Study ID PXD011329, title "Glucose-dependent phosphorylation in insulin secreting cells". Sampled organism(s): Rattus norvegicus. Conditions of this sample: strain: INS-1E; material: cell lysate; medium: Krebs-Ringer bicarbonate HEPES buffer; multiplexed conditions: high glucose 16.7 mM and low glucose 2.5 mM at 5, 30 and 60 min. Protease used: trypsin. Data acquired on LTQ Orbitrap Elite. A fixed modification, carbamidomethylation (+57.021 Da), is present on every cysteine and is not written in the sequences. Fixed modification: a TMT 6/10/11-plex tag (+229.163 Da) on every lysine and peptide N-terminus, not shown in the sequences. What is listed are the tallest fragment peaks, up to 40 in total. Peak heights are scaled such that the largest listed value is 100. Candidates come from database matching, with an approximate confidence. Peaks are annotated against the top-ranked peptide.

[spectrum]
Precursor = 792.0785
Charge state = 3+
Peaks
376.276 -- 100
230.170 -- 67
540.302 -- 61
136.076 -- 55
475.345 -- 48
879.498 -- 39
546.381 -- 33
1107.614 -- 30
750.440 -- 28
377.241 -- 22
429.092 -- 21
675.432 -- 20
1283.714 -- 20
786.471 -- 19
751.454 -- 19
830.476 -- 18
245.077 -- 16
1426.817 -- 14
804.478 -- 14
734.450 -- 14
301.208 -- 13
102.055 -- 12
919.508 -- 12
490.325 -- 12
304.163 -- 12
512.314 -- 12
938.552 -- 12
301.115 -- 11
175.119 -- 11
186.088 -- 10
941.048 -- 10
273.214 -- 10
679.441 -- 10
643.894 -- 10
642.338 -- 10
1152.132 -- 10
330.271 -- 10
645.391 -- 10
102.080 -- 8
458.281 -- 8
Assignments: y1 +K at 376.276 | y2 +V at 475.345 | y3 +A at 546.381 | y4 +E at 675.432 | y5 +E at 804.478 | y6 +D at 919.508 | b1 +F at 377.241 | b2 +Y at 540.302 | b4 +PL at 750.440 | b5 +E at 879.498 | b7 +ID at 1107.614 | y5-H2O at 786.471 | a2 at 512.314 | internal GQ at 186.088 | internal DE at 245.077 | internal GQD at 301.115 | imm E at 102.055 | imm Y at 136.076 | cleaved tag at 230.170
Putative peptide: FYPLEIDYGQDEEAVK
Conf.: 0.99
PTMs: only the fixed ones | Molecular formula: C104[13C]8H166N20[15N]2O34 | Calculated monoisotopic mass: 2373.2146 Da | Matched intensity: 70% | Backbone bonds with an ion: 11 of 15 | Protein: Poly [ADP-ribose] polymerase 1 (Parp1, P27008)